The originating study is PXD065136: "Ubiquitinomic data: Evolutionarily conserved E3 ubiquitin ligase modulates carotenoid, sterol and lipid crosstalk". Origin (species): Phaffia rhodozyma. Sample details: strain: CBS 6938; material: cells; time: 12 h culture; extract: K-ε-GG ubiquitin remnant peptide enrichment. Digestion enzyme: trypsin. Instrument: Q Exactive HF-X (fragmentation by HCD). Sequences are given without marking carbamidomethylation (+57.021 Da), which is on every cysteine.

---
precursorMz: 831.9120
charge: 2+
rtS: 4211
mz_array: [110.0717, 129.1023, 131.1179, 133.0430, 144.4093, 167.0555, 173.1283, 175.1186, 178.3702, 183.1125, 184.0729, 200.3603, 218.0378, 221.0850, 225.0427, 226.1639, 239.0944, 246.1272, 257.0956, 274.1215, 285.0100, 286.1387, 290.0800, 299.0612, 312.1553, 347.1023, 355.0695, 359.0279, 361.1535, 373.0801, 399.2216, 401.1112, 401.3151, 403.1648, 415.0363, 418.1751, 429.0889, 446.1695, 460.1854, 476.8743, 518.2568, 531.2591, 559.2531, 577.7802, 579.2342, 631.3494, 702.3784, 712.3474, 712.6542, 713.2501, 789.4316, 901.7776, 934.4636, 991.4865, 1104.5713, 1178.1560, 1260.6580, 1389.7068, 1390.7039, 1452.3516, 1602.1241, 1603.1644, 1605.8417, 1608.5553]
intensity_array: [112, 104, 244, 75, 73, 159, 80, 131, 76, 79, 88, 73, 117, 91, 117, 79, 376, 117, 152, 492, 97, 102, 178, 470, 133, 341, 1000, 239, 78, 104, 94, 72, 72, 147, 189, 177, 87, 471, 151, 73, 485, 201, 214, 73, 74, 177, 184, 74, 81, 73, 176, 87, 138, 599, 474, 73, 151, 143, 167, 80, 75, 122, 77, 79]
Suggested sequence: ICEGVIGTMAINQEK [very strong, 99%]
PTMs: only the fixed ones; Error: -1.3 ppm; Cleavages seen: 8 of 14; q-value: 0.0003; Protein's organism: Phaffia rhodozyma
Fragment ions:
- y(1)-H2O, 129.1023
- Imm-C(cam), 133.0430
- a(2), 246.1272
- b(2), 274.1215
- internal-EGV, 286.1387
- internal-CEG, 347.1023
- internal-GTMA, 361.1535
- internal-EGVI, 399.2216
- b(3), 403.1648
- internal-CEGV, 446.1695
- b(4), 460.1854
- y(4), 518.2568
- a(5), 531.2591
- b(5), 559.2531
- y(6), 702.3784
- y(8), 934.4636
- y(9), 991.4865
- y(10), 1104.5713
- y(12), 1260.6580
- y(13), 1389.7068
- y(13) M+1, 1390.7039